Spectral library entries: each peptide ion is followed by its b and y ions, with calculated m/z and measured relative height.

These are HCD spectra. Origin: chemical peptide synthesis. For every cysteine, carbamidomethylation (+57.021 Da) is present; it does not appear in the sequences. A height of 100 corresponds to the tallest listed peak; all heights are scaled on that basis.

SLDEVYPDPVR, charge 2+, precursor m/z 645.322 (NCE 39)
175.119(17) y(1)
201.123(18) b(2)
274.187(1) y(2)
292.164(1) y(5)^2+
316.150(18) b(3)
371.240(100) y(3)
373.695(1) y(6)^2+
445.193(5) b(4)
486.267(2) y(4)
544.261(1) b(5)
583.320(21) y(5)
746.383(23) y(6)
845.452(9) y(7)
974.494(6) y(8)
1089.521(10) y(9)

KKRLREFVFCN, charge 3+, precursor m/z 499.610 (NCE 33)
129.102(14) b(2)^2+
133.061(88) y(1)
257.197(1) b(2)
293.091(20) y(2)
341.745(1) b(5)^2+
406.267(6) b(6)^2+
413.298(1) b(3)
440.160(1) y(3)
479.801(11) b(7)^2+
529.335(58) b(8)^2+
602.869(100) b(9)^2+
682.885(17) b(10)^2+
684.864(2) y(10)^2+
1057.663(1) b(8)

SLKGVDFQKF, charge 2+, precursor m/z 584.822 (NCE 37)
166.086(100) y(1)
201.123(38) b(2)
294.181(72) y(2)
329.218(5) b(3)
386.240(27) b(4)
422.240(11) y(3)
484.764(7) y(8)^2+
485.308(28) b(5)
569.308(7) y(4)
600.335(36) b(6)
684.335(9) y(5)
747.404(14) b(7)
840.425(37) y(7)
968.520(21) y(8)

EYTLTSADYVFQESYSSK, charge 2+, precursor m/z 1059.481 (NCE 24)
147.113(6) y(1)
234.145(13) y(2)
293.113(20) b(2)
321.177(27) y(3)
394.161(49) b(3)
484.240(18) y(4)
507.245(18) b(4)
571.272(39) y(5)
695.325(7) b(6)
700.315(30) y(6)
712.322(3) y(12)^2+
766.362(7) b(7)
806.362(14) y(14)^2+
828.373(33) y(7)
862.904(7) y(15)^2+
881.389(13) b(8)
913.428(8) y(16)^2+
975.442(100) y(8)
994.960(3) y(17)^2+
1044.452(11) b(9)
1074.510(45) y(9)
1143.520(13) b(10)
1237.573(30) y(10)
1352.600(66) y(11)
1423.638(45) y(12)
1510.670(79) y(13)
1611.717(58) y(14)
1724.801(10) y(15)
1825.849(5) y(16)

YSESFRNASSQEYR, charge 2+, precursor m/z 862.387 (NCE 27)
175.119(32) y(1)
338.182(87) y(2)
672.818(74) y(11)^2+
737.339(14) y(12)^2+
769.348(12) y(6)
770.347(22) b(6)
840.385(20) y(7)
954.428(17) y(8)
955.427(12) b(8)
1042.459(10) b(9)
1386.592(100) b(12)
1549.655(23) b(13)

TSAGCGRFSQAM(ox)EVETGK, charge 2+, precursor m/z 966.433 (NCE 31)
147.113(12) y(1)
204.134(57) y(2)
305.182(100) y(3)
434.225(65) y(4)
533.293(39) y(5)
635.769(10) b(12)^2+
662.336(8) y(6)
690.299(12) b(7)
700.290(28) b(13)^2+
809.371(13) y(7)
837.367(10) b(8)
864.869(9) b(16)^2+
1052.458(29) b(10)
1095.499(10) y(10)
1123.495(32) b(11)
1399.573(14) b(13)
1627.684(14) b(15)

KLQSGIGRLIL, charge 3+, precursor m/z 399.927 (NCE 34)
132.102(82) y(1)
242.186(16) b(2)
478.798(100) y(9)^2+
533.840(5) b(10)^2+
535.340(28) y(10)^2+
956.589(39) y(9)

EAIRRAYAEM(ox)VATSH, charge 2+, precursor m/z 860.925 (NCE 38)
156.077(100) y(1)
201.087(5) b(2)
243.109(46) y(2)
344.156(21) y(3)
415.194(17) y(4)
470.272(5) b(4)
530.780(22) b(9)^2+
604.298(6) b(10)^2+
626.373(4) b(5)
760.886(79) y(13)^2+
783.391(8) b(14)^2+
796.404(9) y(14)^2+

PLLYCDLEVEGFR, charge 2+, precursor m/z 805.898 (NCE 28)
175.119(12) y(1)
211.144(100) b(2)
324.228(51) b(3)
379.209(17) y(3)
487.292(11) b(4)
508.251(10) y(4)
607.320(11) y(5)
647.322(6) b(5)
736.362(17) y(6)
762.349(9) b(6)
849.446(19) y(7)
964.473(29) y(8)
1004.476(7) b(8)
1124.504(50) y(9)
1287.567(77) y(10)
1400.651(48) y(11)

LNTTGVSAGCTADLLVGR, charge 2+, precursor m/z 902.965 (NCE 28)
175.119(3) y(1)
228.134(13) b(2)
232.140(26) y(2)
329.182(9) b(3)
331.209(15) y(3)
430.230(1) b(4)
444.293(11) y(4)
487.251(4) b(5)
557.377(14) y(5)
586.320(9) b(6)
610.309(3) y(12)^2+
659.843(1) y(13)^2+
672.404(7) y(6)
673.352(4) b(7)
688.354(1) y(14)^2+
738.877(4) y(15)^2+
743.441(7) y(7)
744.389(3) b(8)
789.401(7) y(16)^2+
801.410(1) b(9)
844.489(12) y(8)
846.423(1) y(17)^2+
1004.519(12) y(9)
1061.541(60) y(10)
1132.578(33) y(11)
1219.610(100) y(12)
1248.552(1) b(13)
1318.678(12) y(13)
1375.700(21) y(14)
1476.748(6) y(15)
1577.795(3) y(16)